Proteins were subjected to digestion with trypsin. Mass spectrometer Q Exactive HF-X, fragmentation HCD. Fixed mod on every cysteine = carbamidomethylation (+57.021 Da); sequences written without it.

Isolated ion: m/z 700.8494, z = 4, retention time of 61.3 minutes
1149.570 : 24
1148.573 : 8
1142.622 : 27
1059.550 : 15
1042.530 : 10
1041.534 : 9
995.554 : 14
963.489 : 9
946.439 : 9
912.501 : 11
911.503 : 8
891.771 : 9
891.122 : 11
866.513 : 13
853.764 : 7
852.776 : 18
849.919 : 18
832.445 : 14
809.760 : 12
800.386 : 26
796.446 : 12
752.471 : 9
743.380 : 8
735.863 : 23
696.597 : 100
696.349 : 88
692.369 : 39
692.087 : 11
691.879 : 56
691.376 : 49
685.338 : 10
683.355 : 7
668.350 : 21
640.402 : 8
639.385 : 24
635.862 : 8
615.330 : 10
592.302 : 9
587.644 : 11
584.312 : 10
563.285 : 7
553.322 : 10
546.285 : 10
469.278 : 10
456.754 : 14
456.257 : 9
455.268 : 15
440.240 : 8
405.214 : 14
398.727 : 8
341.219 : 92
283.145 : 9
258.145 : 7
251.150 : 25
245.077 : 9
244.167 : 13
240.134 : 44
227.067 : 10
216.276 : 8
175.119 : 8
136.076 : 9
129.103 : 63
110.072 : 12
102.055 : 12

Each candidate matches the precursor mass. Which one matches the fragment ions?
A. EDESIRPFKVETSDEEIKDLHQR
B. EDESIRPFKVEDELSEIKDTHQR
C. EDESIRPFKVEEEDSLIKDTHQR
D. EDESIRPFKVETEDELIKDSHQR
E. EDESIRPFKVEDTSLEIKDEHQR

Selected: A, EDESIRPFKVETSDEEIKDLHQR.

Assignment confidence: high, 99%
Explained peaks:
mz,ion
696.597,parent-NH3++++
696.349,parent-H2O++++
800.386,y(13)++
735.863,y(12)++
668.350,y(5)
852.776,y(21)+++
849.919,y(14)++
455.268,y(7)++
110.072,H immonium
102.055,a(1)
796.446,y(6)
809.760,y(20)+++
891.122,y(22)+++
553.322,y(4)
584.312,y(9)++
227.067,b(2)-H2O
685.338,y(11)++
245.077,b(2)
946.439,b(16)++
175.119,y(1)
440.240,y(3)
398.727,y(6)++
Apparently also in the isolation window: EKFENLGIQPPK (2+, m/z 700.38): y(2) 244.167, b(2) 258.145, y(3) 341.219, b(3) 405.214, y(4) 469.278, y(6) 639.385, y(7) 752.471, y(8) 866.513, y(9) 995.554, b(9) 1059.550, y(10) 1142.622